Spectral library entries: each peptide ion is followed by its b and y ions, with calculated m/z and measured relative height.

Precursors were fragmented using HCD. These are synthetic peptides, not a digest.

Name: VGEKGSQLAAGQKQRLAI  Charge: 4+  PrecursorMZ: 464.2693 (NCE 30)
| 132.102 | 8 | "y1"
| 157.097 | 4 | "b2"
| 203.139 | 2 | "y2"
| 286.140 | 1 | "b3"
| 343.677 | 4 | "b7²⁺"
| 364.742 | 3 | "y6²⁺"
| 400.219 | 3 | "b8²⁺"
| 414.235 | 2 | "b4"
| 428.772 | 3 | "y7²⁺"
| 457.283 | 12 | "y8²⁺"
| 472.324 | 5 | "y4"
| 492.801 | 29 | "y9²⁺"
| 523.646 | 30 | "y15³⁺"
| 528.320 | 47 | "y10²⁺"
| 558.288 | 3 | "b6"
| 566.660 | 4 | "y16³⁺"
| 584.862 | 21 | "y11²⁺"
| 585.667 | 100 | "y17³⁺"
| 600.383 | 16 | "y5"
| 686.347 | 16 | "b7"
| 692.407 | 6 | "y13²⁺"
| 720.918 | 37 | "y14²⁺"
| 728.478 | 11 | "y6"
| 784.965 | 11 | "y15²⁺"
| 799.431 | 3 | "b8"
| 856.536 | 3 | "y7"
| 913.558 | 8 | "y8"
| 984.595 | 8 | "y9"
| 1055.632 | 3 | "y10"

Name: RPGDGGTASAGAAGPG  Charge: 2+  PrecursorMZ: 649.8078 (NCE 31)
| 173.092 | 100 | "y2"
| 230.114 | 55 | "y3"
| 301.151 | 11 | "y4"
| 372.188 | 2 | "y5"
| 426.210 | 7 | "b4"
| 429.209 | 3 | "y6"
| 435.707 | 2 | "b10²⁺"
| 464.218 | 23 | "b11²⁺"
| 499.736 | 18 | "b12²⁺"
| 500.246 | 8 | "y7"
| 535.255 | 8 | "b13²⁺"
| 563.765 | 7 | "b14²⁺"
| 612.292 | 1 | "b15²⁺"
| 641.300 | 8 | "b7"
| 712.337 | 4 | "b8"
| 799.369 | 5 | "b9"
| 870.406 | 7 | "b10"
| 927.428 | 10 | "b11"
| 998.465 | 24 | "b12"
| 1069.502 | 52 | "b13"
| 1126.524 | 63 | "b14"

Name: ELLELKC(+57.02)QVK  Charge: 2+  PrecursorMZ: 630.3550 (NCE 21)
| 147.113 | 34 | "y1"
| 243.134 | 57 | "b2"
| 246.181 | 14 | "y2"
| 356.218 | 23 | "b3"
| 374.240 | 5 | "y3"
| 388.228 | 3 | "y6²⁺"
| 443.739 | 5 | "b7²⁺"
| 452.750 | 17 | "y7²⁺"
| 485.261 | 29 | "b4"
| 507.768 | 5 | "b8²⁺"
| 509.292 | 100 | "y8²⁺"
| 534.270 | 45 | "y4"
| 557.302 | 9 | "b9²⁺"
| 565.834 | 45 | "y9²⁺"
| 598.345 | 23 | "b5"
| 662.365 | 51 | "y5"
| 726.440 | 6 | "b6"
| 775.449 | 52 | "y6"
| 886.470 | 7 | "b7"
| 904.492 | 46 | "y7"
| 1014.529 | 12 | "b8"
| 1017.576 | 31 | "y8"
| 1113.597 | 26 | "b9"

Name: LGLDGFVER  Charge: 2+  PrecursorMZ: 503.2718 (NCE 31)
| 171.113 | 22 | "b2"
| 175.119 | 10 | "y1"
| 284.197 | 3 | "b3"
| 304.162 | 6 | "y2"
| 399.224 | 6 | "b4"
| 403.230 | 12 | "y3"
| 550.298 | 10 | "y4"
| 607.320 | 80 | "y5"
| 722.347 | 100 | "y6"
| 835.431 | 27 | "y7"
| 892.452 | 93 | "y8"

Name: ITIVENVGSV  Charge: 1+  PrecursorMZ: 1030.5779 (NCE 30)
| 205.118 | 6 | "y2"
| 215.139 | 59 | "b2"
| 262.140 | 13 | "y3"
| 328.223 | 52 | "b3"
| 361.208 | 13 | "y4"
| 427.292 | 72 | "b4"
| 475.251 | 22 | "y5"
| 556.334 | 39 | "b5"
| 604.294 | 11 | "y6"
| 670.377 | 69 | "b6"
| 769.445 | 100 | "b7"
| 826.467 | 7 | "b8"
| 913.499 | 6 | "b9"

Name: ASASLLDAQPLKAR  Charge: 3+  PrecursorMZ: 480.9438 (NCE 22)
| 159.076 | 24 | "b2"
| 230.114 | 2 | "b3"
| 246.156 | 1 | "y2"
| 292.698 | 3 | "y5²⁺"
| 317.146 | 5 | "b4"
| 392.245 | 8 | "y7²⁺"
| 430.230 | 3 | "b5"
| 449.759 | 22 | "y8²⁺"
| 506.301 | 64 | "y9²⁺"
| 562.843 | 38 | "y10²⁺"
| 584.388 | 12 | "y5"
| 606.359 | 85 | "y11²⁺"
| 641.878 | 100 | "y12²⁺"
| 685.394 | 29 | "y13²⁺"
| 712.446 | 2 | "y6"
| 783.484 | 2 | "y7"
| 898.510 | 3 | "y8"

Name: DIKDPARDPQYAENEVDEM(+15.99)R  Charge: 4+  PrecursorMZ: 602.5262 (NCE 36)
| 175.119 | 11 | "y1"
| 229.118 | 9 | "b2"
| 283.616 | 2 | "y4²⁺"
| 322.154 | 16 | "y2"
| 357.213 | 7 | "b3"
| 451.197 | 25 | "y3"
| 456.233 | 6 | "b8²⁺"
| 472.240 | 35 | "b4"
| 566.224 | 100 | "y4"
| 568.788 | 44 | "b10²⁺"
| 569.293 | 28 | "b5"
| 581.604 | 2 | "b15³⁺"
| 650.320 | 20 | "b11²⁺"
| 665.292 | 41 | "y5"
| 685.839 | 19 | "b12²⁺"
| 750.360 | 10 | "b13²⁺"
| 794.335 | 8 | "y6"
| 796.431 | 5 | "b7"
| 807.381 | 7 | "b14²⁺"
| 871.903 | 3 | "b15²⁺"
| 911.458 | 15 | "b8"
| 1037.420 | 1 | "y8"
| 1136.569 | 9 | "b10"
| 1299.633 | 2 | "b11"
| 1499.713 | 1 | "b13"